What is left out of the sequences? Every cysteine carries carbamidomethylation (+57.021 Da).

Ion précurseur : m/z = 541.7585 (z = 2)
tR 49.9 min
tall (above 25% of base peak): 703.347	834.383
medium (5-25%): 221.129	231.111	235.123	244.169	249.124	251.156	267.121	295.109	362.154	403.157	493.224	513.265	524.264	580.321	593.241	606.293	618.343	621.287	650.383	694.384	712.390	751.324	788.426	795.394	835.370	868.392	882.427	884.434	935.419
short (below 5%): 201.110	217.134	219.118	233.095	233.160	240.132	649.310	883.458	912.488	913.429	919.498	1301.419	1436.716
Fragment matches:
244.169	y2 +PK
606.293	y6
703.347	y7 +P
834.383	y8 +M
935.419	y9 +T
249.124	b2 +FT
231.111	b2-H2O
362.154	b3-H2O
221.129	a2
233.095	internal TM
Possible peptides:
1. FTMPSMSGPK - highly likely, 90%
Elemental formula: C47H75N11O14S2 | Calculated monoisotopic mass: 1081.4936 Da | Backbone bonds with an ion: 5 of 9 | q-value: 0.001 | Measured neutral mass: 1081.502 Da

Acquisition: Source species: Oncorhynchus mykiss. The peptides come from proteins digested with trypsin. Instrument of acquisition: TripleTOF 5600.